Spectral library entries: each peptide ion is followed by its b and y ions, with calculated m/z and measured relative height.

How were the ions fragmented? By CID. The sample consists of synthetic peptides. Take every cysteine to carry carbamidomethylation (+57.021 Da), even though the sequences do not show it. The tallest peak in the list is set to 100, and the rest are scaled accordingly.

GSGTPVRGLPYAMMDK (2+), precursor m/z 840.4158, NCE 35
262.14/4 "y2"
303.13/1 "b4"
356.69/1 "b8++"
393.18/11 "y3"
400.18/3 "b5"
413.23/1 "b9++"
499.25/1 "b6"
513.24/2 "y9++"
524.22/9 "y4"
543.29/3 "b11++"
578.81/4 "b12++"
591.29/1 "y10++"
595.26/11 "y5"
640.83/4 "y11++"
644.33/7 "b13++"
655.35/6 "b7"
689.35/15 "y12++"
712.37/9 "b8"
739.88/7 "y13++"
758.32/10 "y6"
767.36/11 "b15++"
768.39/6 "y14++"
811.91/100 "y15++"
825.46/45 "b9"
855.37/26 "y7"
922.51/4 "b10"
968.46/4 "y8"
1025.48/10 "y9"
1085.57/14 "b11"
1156.61/27 "b12"
1181.58/4 "y10"
1280.65/1 "y11"
1287.65/30 "b13"
1377.70/8 "y12"
1418.69/21 "b14"
1478.75/1 "y13"
1533.72/21 "b15"
1535.77/1 "y14"

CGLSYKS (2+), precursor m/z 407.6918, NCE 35
218.06/26 "b2"
234.14/16 "y2"
299.17/4 "y5++"
331.14/72 "b3"
355.17/45 "b6++"
397.21/25 "y3"
418.18/10 "b4"
484.24/100 "y4"
581.24/30 "b5"
597.32/40 "y5"
654.35/11 "y6"
709.33/30 "b6"

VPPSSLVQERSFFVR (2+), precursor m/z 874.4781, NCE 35
274.19/4 "y2"
294.18/2 "b3"
381.21/3 "b4"
421.26/10 "y3"
468.25/5 "b5"
534.78/3 "y8++"
547.30/2 "b10++"
568.32/9 "y4"
581.33/18 "b6"
584.32/5 "y9++"
640.86/8 "y10++"
655.36/35 "y5"
664.35/7 "b12++"
680.40/15 "b7"
684.38/8 "y11++"
737.89/20 "b13++"
776.42/53 "y13++"
787.42/22 "b14++"
808.46/36 "b8"
811.46/57 "y6"
824.94/100 "y14++"
937.50/22 "b9"
940.50/2 "y7"
1068.56/3 "y8"
1093.60/16 "b10"
1167.63/4 "y9"
1180.63/5 "b11"
1280.71/4 "y10"
1327.70/5 "b12"
1367.74/2 "y11"
1454.78/8 "y12"
1474.77/13 "b13"
1551.83/12 "y13"
1573.84/54 "b14"

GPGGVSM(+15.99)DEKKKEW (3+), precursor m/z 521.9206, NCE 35
155.08/1 "b2"
205.10/1 "y1"
212.10/1 "b3"
269.12/2 "b4"
295.67/1 "y4++"
334.14/1 "y2"
359.72/1 "y5++"
368.19/4 "b5"
424.24/4 "y6++"
455.22/1 "b6"
462.23/1 "y3"
481.75/2 "y7++"
551.76/1 "b11++"
555.27/2 "y8++"
590.33/2 "y4"
598.78/15 "y9++"
602.26/1 "b7"
615.81/1 "b12++"
648.32/11 "y10++"
676.83/8 "y11++"
680.33/1 "b13++"
705.34/100 "y12++"
717.29/2 "b8"
718.42/1 "y5"
753.87/1 "y13++"
846.33/1 "b9"
847.47/1 "y6"
962.49/1 "y7"
974.42/1 "b10"
1102.52/1 "b11"
1109.53/1 "y8"
1196.56/1 "y9"

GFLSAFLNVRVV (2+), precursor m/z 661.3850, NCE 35
205.10/1 "b2"
217.15/2 "y2"
318.18/3 "b3"
350.23/1 "y6++"
373.26/8 "y3"
405.21/2 "b4"
423.76/1 "y7++"
459.28/1 "y8++"
472.32/6 "y4"
476.25/7 "b5"
553.31/16 "b10++"
559.34/9 "y10++"
586.37/100 "y5"
602.85/37 "b11++"
623.32/6 "b6"
632.87/27 "y11++"
699.45/14 "y6"
736.40/4 "b7"
846.52/26 "y7"
850.45/1 "b8"
917.56/9 "y8"
949.51/5 "b9"
1004.59/10 "y9"
1105.62/6 "b10"
1117.67/1 "y10"
1204.68/1 "b11"

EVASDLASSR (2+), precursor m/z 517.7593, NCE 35
175.12/23 "y1"
229.12/12 "b2"
262.15/27 "y2"
267.16/1 "y5++"
300.16/4 "b3"
349.18/92 "y3"
368.19/4 "y7++"
387.19/8 "b4"
403.70/37 "y8++"
420.22/100 "y4"
453.24/8 "y9++"
502.21/8 "b5"
533.30/36 "y5"
615.30/7 "b6"
648.33/43 "y6"
686.34/7 "b7"
735.36/35 "y7"
773.37/4 "b8"
806.40/48 "y8"
860.40/6 "b9"
905.47/1 "y9"

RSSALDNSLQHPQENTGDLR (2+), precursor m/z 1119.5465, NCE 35
331.17/1 "b3"
402.21/1 "b4"
403.23/1 "y3"
460.25/1 "y4"
515.29/5 "b5"
561.30/2 "y5"
605.30/1 "b11++"
630.32/100 "b6"
653.83/1 "b12++"
675.34/13 "y6"
704.35/1 "y12++"
744.36/4 "b7"
782.38/2 "b14++"
804.38/2 "y7"
804.89/2 "y14++"
831.40/2 "b8"
839.40/1 "b15++"
862.40/1 "y15++"
918.44/1 "b17++"
918.95/1 "y16++"
932.44/1 "y8"
944.48/5 "b9"
954.46/1 "y17++"
975.95/7 "b18++"
997.98/2 "y18++"
1029.50/26 "y9"
1032.49/4 "b19++"
1041.50/7 "y19++"
1072.54/16 "b10"
1166.55/12 "y10"
1209.60/25 "b11"
1294.61/1 "y11"
1306.65/1 "b12"
1407.70/3 "y12"
1434.71/3 "b13"
1494.73/6 "y13"
1563.75/14 "b14"
1608.77/99 "y14"
1677.79/2 "b15"
1723.80/3 "y15"
1778.84/1 "b16"
1835.86/1 "b17"
1836.88/2 "y16"
1907.92/1 "y17"
1950.89/87 "b18"
1994.95/1 "y18"

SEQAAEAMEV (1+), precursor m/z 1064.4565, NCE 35
345.14/2 "b3"
378.17/1 "y3"
416.18/1 "b4"
449.21/1 "y4"
487.21/3 "b5"
578.25/3 "y5"
616.26/10 "b6"
649.29/1 "y6"
687.29/29 "b7"
720.32/3 "y7"
818.33/58 "b8"
848.38/2 "y8"
947.38/100 "b9"
977.42/1 "y9"

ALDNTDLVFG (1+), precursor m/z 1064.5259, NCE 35
300.16/1 "b3"
322.18/1 "y3"
414.20/1 "b4"
435.26/1 "y4"
515.25/5 "b5"
550.29/1 "y5"
630.27/9 "b6"
651.33/1 "y6"
743.36/18 "b7"
765.38/1 "y7"
842.43/100 "b8"
880.40/1 "y8"
989.49/57 "b9"
993.49/1 "y9"

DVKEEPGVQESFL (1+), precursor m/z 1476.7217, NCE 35
472.24/1 "b4"
495.24/1 "y4"
601.28/3 "b5"
623.30/2 "y5"
698.34/1 "b6"
722.37/1 "y6"
755.36/1 "b7"
779.39/1 "y7"
854.43/15 "b8"
876.45/100 "y8"
982.48/9 "b9"
1005.49/8 "y9"
1111.53/15 "b10"
1134.53/3 "y10"
1198.56/11 "b11"
1262.63/21 "y11"
1345.63/22 "b12"
1361.69/58 "y12"

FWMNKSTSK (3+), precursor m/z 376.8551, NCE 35
147.11/2 "y1"
168.10/1 "y3++"
211.62/1 "y4++"
234.14/2 "y2"
275.66/1 "y5++"
332.68/6 "y6++"
334.15/24 "b2"
335.19/8 "y3"
354.17/3 "b5++"
397.69/1 "b6++"
398.21/100 "y7++"
422.22/8 "y4"
448.21/1 "b7++"
465.20/2 "b3"
491.24/39 "y8++"
491.73/25 "b8++"
550.32/2 "y5"
579.24/1 "b4"
664.36/3 "y6"
707.33/1 "b5"
794.37/1 "b6"
795.40/1 "y7"
895.41/1 "b7"

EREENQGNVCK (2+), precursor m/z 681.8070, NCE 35
286.15/4 "b2"
289.14/4 "y5++"
307.14/27 "y2"
329.64/1 "b5++"
353.17/1 "y6++"
406.21/4 "y3"
415.19/4 "b3"
422.18/1 "b7++"
479.20/2 "b8++"
520.25/2 "y4"
528.74/9 "b9++"
544.24/9 "b4"
577.28/15 "y5"
608.75/6 "b10++"
617.29/100 "y10++"
658.28/8 "b5"
705.33/3 "y6"
786.34/12 "b6"
819.38/13 "y7"
843.36/5 "b7"
948.42/5 "y8"
957.40/18 "b8"
1056.47/41 "b9"
1077.46/6 "y9"
1216.50/17 "b10"

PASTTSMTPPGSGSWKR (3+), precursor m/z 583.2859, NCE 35
169.10/2 "b2"
175.12/1 "y1"
245.15/1 "y3++"
256.13/3 "b3"
303.21/1 "y2"
317.18/1 "y5++"
357.18/3 "b4"
360.69/1 "y6++"
389.20/3 "y7++"
437.73/6 "y8++"
458.22/3 "b5"
486.26/100 "y9++"
489.29/1 "y3"
536.78/12 "y10++"
545.26/5 "b6"
576.33/3 "y4"
602.30/7 "y11++"
633.35/4 "y5"
645.82/14 "y12++"
676.30/4 "b7"
696.34/18 "y13++"
720.38/6 "y6"
746.86/12 "y14++"
777.34/13 "b8"
777.40/13 "y7"
790.38/77 "y15++"
825.90/24 "y16++"
874.40/20 "b9"
874.45/20 "y8"
971.45/16 "b10"
971.51/16 "y9"
1028.47/1 "b11"
1072.55/1 "y10"
1115.50/1 "b12"
1172.53/1 "b13"
1203.59/1 "y11"
1259.56/1 "b14"
1290.63/1 "y12"
1391.67/1 "y13"
1445.64/1 "b15"